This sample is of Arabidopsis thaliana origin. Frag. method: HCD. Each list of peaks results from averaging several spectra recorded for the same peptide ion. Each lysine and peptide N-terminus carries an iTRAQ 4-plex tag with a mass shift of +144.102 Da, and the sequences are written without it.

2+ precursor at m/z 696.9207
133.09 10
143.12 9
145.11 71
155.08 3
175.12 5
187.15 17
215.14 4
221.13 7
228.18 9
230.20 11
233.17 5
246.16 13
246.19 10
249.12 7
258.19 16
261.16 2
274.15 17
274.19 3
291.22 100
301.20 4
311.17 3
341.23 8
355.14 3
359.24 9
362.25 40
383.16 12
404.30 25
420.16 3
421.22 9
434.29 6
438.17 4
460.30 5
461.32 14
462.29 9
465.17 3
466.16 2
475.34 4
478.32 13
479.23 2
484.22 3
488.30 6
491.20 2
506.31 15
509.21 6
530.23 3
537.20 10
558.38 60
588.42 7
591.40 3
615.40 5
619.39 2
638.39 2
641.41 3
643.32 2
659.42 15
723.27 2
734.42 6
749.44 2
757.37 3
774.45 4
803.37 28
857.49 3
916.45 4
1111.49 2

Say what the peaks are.
y1 at 291.22, y2 at 404.30, y3 at 461.32, y4 at 558.38, y5 at 659.42, y6 at 774.45, b1 at 258.19, b2 at 359.24, b3 at 506.31, b4 at 619.39, b5 at 734.42, y1-NH3 at 274.19, y5-H2O at 641.41, b2-H2O at 341.23, b3-H2O at 488.30, a1 at 230.20, a3 at 478.32, a4 at 591.40, internal PG at 155.08, internal TF-CO at 221.13, internal FI-CO at 233.17, internal TF at 249.12, internal FI at 261.16, intact tag at 145.11

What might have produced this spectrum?
ITFIDTPGLK
Match confidence: 99%

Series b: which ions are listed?
b1, b2, b3, b4 and b5.

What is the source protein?
Translocase of chloroplast 159, chloroplastic (TOC159, O81283), residues 905 to 914.

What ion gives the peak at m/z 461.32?
m/z 461.32 = y3; the last 3 residues (GLK), charge 1+.